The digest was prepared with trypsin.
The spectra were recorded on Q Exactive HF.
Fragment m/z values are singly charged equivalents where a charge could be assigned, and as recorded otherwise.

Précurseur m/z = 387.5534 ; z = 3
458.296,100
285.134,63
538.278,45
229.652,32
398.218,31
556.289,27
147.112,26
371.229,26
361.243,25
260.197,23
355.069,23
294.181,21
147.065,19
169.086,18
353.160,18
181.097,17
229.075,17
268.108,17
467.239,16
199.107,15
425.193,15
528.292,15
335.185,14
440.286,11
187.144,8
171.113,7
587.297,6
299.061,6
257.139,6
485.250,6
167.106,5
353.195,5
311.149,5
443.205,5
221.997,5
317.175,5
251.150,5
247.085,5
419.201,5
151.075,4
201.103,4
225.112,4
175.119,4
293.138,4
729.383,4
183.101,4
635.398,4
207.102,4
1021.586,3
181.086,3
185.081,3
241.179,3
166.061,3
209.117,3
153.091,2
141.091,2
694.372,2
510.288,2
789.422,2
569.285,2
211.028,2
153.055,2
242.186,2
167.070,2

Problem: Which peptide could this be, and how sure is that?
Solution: FHISAFPTLK - 99%

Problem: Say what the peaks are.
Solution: 458.296 [y4]; 285.134 [b2]; 538.278 [b5-H2O]; 229.652 [y4 2+]; 398.218 [b3]; 556.289 [b5]; 147.112 [y1]; 361.243 [y3]; 260.197 [y2]; 294.181 [y5-H2O 2+]; 181.097 [internal PT-H2O]; 467.239 [b4-H2O]; 199.107 [internal PT]; 528.292 [a5]; 440.286 [y4-H2O]; 171.113 [internal PT-CO]; 257.139 [a2]; 485.250 [b4]; 251.150 [internal HI]; 242.186 [y2-H2O]

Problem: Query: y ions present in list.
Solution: y1, y2, y3 and y4.

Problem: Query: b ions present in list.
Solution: b2, b3, b4 and b5.

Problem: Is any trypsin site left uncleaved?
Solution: Missed sites: 0.